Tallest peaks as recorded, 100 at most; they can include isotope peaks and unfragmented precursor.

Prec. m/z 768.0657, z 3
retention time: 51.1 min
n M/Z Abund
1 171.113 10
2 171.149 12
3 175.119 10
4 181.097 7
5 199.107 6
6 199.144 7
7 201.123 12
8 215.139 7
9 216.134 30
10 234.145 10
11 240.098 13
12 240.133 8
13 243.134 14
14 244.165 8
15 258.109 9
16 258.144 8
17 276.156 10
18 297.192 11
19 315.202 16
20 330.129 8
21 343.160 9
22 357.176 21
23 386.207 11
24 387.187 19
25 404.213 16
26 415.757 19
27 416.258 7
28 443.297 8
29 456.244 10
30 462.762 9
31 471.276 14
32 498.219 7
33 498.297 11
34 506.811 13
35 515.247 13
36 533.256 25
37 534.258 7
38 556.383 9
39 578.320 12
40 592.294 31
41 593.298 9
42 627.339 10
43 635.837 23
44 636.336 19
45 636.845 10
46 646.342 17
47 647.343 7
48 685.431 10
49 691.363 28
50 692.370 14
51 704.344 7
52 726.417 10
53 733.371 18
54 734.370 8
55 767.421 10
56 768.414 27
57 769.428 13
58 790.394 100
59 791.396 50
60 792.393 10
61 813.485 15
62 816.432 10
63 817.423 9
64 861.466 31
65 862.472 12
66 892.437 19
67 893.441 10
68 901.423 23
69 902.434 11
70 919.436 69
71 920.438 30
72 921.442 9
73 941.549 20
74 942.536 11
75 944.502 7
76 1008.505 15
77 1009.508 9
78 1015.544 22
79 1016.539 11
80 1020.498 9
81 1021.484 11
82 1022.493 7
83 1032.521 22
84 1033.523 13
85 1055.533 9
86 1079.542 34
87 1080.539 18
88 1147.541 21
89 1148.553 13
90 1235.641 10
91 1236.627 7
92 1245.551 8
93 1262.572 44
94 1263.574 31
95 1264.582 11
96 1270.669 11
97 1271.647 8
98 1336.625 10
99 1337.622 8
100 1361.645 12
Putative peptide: SKVKLEQQVDDLEGSLEQEK
Confidence: confident
Elemental formula: C97H164N26O38
Monoisotopic mass: 2301.1700 Da
Precursor error: +2.3 ppm
Explained intensity: 59%
Bond coverage: 17 of 19
Neutral mass: 2301.175 Da
Order not shown by the fragments: S1-K2, E19-K20
Fragment matches:
* 199.107 = b2-NH3+
* 201.123 = int SL
* 215.139 = int LE-CO
* 216.134 = b2+
* 240.098 = int EQ-H2O
* 243.134 = int LE
* 258.109 = int EQ
* 258.144 = y2-H2O+
* 276.156 = y2+
* 297.192 = b3-H2O+
* 315.202 = b3+
* 330.129 = int VDD
* 343.160 = int QVD
* 386.207 = y3-H2O+
* 387.187 = y3-NH3+
* 404.213 = y3+
* 443.297 = b4+
* 462.762 = b8-NH3++
* 471.276 = b8++
* 515.247 = y4-H2O+
* 533.256 = y4+
* 534.258 = y4+ isotope
* 556.383 = b5+
* 578.320 = b10++
* 635.837 = b11++
* 636.336 = b11++ isotope
* 646.342 = y5+
* 647.343 = y5+ isotope
* 685.431 = b6+
* 733.371 = y6+
* 734.370 = y6+ isotope
* 790.394 = y7+
* 791.396 = y7+ isotope
* 792.393 = y7+ 2nd isotope
* 813.485 = b7+
* 901.423 = y8-H2O+
* 902.434 = y8-H2O+ isotope
* 919.436 = y8+
* 920.438 = y8+ isotope
* 921.442 = y8+ 2nd isotope
* 941.549 = b8+
* 1032.521 = y9+
* 1033.523 = y9+ isotope
* 1147.541 = y10+
* 1148.553 = y10+ isotope
* 1245.551 = y11-NH3+
* 1262.572 = y11+
* 1263.574 = y11+ isotope
* 1264.582 = y11+ 2nd isotope
* 1270.669 = b11+
* 1361.645 = y12+

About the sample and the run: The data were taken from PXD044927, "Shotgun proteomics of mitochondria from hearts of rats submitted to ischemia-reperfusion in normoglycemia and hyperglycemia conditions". Sample species: Rattus norvegicus. Recorded for this sample: material: cardiac mitochondria; treatment: ex vivo ischemia-reperfusion; medium: hyperglycemic Krebs-Henseleit buffer. Peptides were generated by digestion with trypsin. The measurements were made on Q Exactive HF.